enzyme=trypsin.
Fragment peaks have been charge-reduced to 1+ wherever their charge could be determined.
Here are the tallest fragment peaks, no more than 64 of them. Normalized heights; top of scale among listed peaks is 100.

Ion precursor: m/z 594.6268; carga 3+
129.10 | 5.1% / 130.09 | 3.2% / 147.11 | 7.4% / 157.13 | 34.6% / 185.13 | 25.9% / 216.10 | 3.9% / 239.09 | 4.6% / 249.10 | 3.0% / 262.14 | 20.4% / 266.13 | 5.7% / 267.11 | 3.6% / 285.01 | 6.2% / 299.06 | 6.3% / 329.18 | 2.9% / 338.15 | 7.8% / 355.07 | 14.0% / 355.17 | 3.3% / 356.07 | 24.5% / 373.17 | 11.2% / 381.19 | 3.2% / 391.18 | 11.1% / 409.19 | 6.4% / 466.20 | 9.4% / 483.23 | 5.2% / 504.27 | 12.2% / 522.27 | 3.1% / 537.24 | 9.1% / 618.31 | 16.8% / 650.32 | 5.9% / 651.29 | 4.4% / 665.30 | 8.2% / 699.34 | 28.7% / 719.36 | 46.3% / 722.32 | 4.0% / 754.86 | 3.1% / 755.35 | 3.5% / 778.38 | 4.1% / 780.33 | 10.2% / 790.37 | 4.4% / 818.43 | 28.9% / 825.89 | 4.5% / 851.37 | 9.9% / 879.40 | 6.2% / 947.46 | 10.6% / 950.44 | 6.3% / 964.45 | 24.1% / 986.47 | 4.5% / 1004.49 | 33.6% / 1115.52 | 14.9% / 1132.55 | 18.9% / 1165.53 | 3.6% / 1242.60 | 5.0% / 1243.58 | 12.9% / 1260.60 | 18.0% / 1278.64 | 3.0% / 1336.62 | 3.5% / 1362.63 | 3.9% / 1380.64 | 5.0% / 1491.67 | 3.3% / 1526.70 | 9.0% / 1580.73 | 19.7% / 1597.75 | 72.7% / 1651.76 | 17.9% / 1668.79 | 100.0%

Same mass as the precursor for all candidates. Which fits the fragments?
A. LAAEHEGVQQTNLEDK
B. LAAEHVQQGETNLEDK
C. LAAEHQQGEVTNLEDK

C, i.e. LAAEHQQGEVTNLEDK. Totals of matched b and y ions: 13 for A, 13 for B and 19 for C.

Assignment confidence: firm
Peak labels:
y1	147.11
y2	262.14
y3	391.18
y4	504.27
y5	618.31
y6	719.36
y7	818.43
y9	1004.49
y10	1132.55
y11	1260.60
y12(2+)	699.34
y13	1526.70
y14	1597.75
y15	1668.79
b2	185.13
b5	522.27
b6	650.32
b7	778.38
b9	964.45
y1-H2O	129.10
y1-NH3	130.09
y3-H2O	373.17
y10-NH3	1115.52
y11-H2O	1242.60
y11-NH3	1243.58
y12-NH3	1380.64
y13-H2O(2+)	754.86
y14-NH3	1580.73
y14-H2O(2+)	790.37
y15-NH3	1651.76
y15-H2O(2+)	825.89
a2	157.13
internal-TN	216.10
internal-EH-H2O	249.10
internal-HQ	266.13
internal-EH	267.11
internal-TNL	329.18
internal-AEH	338.15
internal-AAEH	409.19
internal-AEHQ	466.20
y13-H2O(2+)+i	755.35